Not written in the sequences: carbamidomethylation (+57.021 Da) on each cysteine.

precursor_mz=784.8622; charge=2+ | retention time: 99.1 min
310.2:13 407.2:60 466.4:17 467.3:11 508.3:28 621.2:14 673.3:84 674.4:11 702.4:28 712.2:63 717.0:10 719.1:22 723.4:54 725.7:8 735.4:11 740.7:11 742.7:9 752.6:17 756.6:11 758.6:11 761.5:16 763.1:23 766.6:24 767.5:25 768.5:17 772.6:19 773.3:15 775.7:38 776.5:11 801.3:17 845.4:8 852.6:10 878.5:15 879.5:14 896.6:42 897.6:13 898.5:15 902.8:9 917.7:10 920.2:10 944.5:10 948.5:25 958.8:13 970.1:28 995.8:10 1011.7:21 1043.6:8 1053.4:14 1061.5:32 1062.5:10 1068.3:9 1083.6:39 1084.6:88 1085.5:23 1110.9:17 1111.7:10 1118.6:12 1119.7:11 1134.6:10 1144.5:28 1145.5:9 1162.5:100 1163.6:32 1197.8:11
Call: none found

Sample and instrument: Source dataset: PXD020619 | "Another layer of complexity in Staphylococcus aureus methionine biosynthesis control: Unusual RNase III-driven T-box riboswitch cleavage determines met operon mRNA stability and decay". Source organism: Staphylococcus aureus subsp. aureus str. Newman. The protease here was trypsin. The fragments were produced by CID. Fragment tolerance: 0.5 m/z.